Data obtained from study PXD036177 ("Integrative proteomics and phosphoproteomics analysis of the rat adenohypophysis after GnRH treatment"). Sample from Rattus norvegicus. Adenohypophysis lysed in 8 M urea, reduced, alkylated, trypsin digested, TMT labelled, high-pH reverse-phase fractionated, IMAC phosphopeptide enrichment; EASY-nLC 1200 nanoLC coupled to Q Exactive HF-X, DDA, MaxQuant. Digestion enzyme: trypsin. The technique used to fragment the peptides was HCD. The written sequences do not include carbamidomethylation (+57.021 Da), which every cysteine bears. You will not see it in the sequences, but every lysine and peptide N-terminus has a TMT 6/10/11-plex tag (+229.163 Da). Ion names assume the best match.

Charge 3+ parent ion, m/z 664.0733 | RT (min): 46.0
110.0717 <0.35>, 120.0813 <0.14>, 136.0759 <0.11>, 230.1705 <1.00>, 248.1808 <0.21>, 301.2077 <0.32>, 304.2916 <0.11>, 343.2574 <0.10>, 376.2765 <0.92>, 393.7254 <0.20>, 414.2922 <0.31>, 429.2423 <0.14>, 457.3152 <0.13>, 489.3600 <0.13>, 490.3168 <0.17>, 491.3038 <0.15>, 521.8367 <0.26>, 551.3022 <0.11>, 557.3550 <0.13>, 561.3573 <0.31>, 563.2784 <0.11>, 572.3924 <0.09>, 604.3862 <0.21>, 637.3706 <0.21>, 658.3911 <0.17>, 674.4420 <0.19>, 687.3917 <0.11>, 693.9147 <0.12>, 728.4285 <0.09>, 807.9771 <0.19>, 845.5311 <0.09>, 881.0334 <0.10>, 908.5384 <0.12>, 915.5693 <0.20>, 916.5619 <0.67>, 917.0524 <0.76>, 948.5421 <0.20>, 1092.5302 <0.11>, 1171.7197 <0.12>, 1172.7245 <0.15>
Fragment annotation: y1 +K = 376.28 | y2 +D = 491.30 | y3 +L = 604.39 | y6 +ACL = 948.54 | b1 +L = 343.26 | b4++ +NKV = 457.32 | b5++ +E = 521.84 | b6++ +A = 557.36 | b7++ +C = 637.37 | b8++ +L = 693.91 | b10++ +LD = 807.98 | prec-NH3+++ = 658.39 | intact tag = 230.17
Match: LNKVEACLLDK
P(correct): 99%
Mods: only the fixed ones
Molecular formula: C80[13C]12H159N18[15N]3O24S
Theoretical neutral mass: 1989.1901 Da
Explained intensity: 41%
Bond coverage: 8 of 10
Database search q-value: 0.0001
Species: Rattus norvegicus
Measured neutral mass: 1989.198 Da
Order taken from the database: N2-V4